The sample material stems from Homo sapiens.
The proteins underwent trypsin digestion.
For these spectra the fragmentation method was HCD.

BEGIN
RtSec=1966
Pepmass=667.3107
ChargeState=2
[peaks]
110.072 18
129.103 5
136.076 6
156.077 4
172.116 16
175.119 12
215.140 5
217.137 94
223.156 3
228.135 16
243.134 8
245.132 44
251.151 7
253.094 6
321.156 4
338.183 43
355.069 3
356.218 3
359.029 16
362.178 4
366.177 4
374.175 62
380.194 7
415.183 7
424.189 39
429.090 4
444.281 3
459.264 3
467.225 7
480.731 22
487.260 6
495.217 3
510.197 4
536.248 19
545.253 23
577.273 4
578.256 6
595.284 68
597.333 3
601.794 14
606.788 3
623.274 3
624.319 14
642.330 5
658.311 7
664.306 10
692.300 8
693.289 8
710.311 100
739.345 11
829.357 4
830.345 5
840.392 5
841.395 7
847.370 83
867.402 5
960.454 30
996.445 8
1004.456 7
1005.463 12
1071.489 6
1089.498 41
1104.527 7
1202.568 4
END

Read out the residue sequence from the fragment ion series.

A neutral mass of 1332.607 Da follows from the precursor at m/z 667.3107 with charge 2+.

The y series is read from the C-terminus and starts from water plus a proton (19.018):
y1 175.119: +156.101 = R
y2 338.183: +163.064 = Y
y3 467.225: +129.042 = E
y4 595.284: +128.059 = Q
y5 710.311: +115.027 = maybe D
y6 847.370: +137.059 = H
y7 960.454: +113.084 = L/I
y8 1089.498: +129.044 = E
What is left from the last y ion to MH+: 244.12 = a gap that may be F + P, or L/I + M (this step gives no order)

We read the b series from the N-terminus, starting from a proton (1.007):
b2 245.132: +244.125 = a gap that may be F + P, or L/I + M (this step gives no order)
b3 374.175: +129.043 = E
b4 487.260: +113.085 = L/I
b5 624.319: +137.059 = H
b6 739.345: +115.026 = maybe D
b7 867.402: +128.057 = Q
b8 996.445: +129.043 = E
From the final b ion to the whole peptide (MH+ minus water): 319.16 = a gap that may be R + Y (this step gives no order)

Putting the steps together: {244.125}ELH{115.026}QEYR. This is not a full sequence. L stands for leucine or isoleucine, which have the same mass.

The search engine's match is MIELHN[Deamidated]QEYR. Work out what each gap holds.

244.125: MI, 244.125 by calculation
115.026: N[Deamidated], 115.027 by calculation
The whole peptide comes to 1332.613 Da, against 1332.607 measured.

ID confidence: very high
Annotation: y5 710.311, a2 217.137, y6 847.370, y4 595.284, b3 374.175, b2 245.132, y2 338.183, y8 1089.498, y6^2+ 424.189, y7 960.454, y8^2+ 545.253, y7^2+ 480.731, y8-H2O^2+ 536.248, Imm-H 110.072, y9^2+ 601.794, b5 624.319, y1 175.119, b6 739.345, b8 996.445, internal-IE 243.134, y5-H2O 692.300, y5-NH3 693.289, y3 467.225, internal-LH 251.151, internal-ELH 380.194, parent-H2O^2+ 658.311, y6-H2O^2+ 415.183, internal-HN[Deamidated] 253.094, Imm-Y 136.076, b4 487.260, y8-H2O 1071.489, y4-NH3 578.256, internal-IE-CO 215.140, y6-NH3 830.345, b7 867.402, internal-LHN[Deamidated] 366.177, y4-H2O 577.273, y2-NH3 321.156, internal-HN[Deamidated]QE 510.197, y6-H2O 829.357, a4 459.264, internal-ELHN[Deamidated] 495.217, internal-LH-CO 223.156, internal-IEL 356.218